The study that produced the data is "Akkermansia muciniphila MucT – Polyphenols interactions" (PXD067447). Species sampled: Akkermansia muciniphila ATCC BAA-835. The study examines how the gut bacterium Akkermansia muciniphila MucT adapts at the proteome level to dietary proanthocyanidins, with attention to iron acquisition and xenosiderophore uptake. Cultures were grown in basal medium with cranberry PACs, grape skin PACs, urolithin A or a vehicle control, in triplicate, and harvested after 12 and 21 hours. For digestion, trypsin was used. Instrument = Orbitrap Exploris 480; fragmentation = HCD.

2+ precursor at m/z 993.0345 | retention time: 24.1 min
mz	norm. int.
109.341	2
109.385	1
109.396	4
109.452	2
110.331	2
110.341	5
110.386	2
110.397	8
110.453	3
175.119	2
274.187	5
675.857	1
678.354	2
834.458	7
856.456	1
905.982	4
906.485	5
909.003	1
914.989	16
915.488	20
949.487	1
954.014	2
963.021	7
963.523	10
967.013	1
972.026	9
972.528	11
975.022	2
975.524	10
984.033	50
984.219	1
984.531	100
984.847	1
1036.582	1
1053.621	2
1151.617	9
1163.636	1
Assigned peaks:
* 175.119 = y1
* 274.187 = y2
* 678.354 = y6
* 834.458 = y7
* 905.982 = b18^2+
* 906.485 = b18^2+ iso1
* 949.487 = y8
* 984.033 = precursor-H2O^2+
* 984.531 = precursor-NH3^2+
* 1036.582 = b11
* 1151.617 = b12
Call: LSALGPGGLNRDRAGFEVR [fairly confident]
Elemental formula: C85H141N29O26; Calculated monoisotopic mass: 1984.0603 Da; Error: -2.9 ppm; Intensity explained: 59%; Bonds covered: 5 of 18; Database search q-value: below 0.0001; Protein match: DNA-directed RNA polymerase subunit beta (rpoB, B2UQY2); Residues: 464-482; Neutral mass: 1984.054 Da; Residues whose order the peaks leave open: L1-R11, A14-E17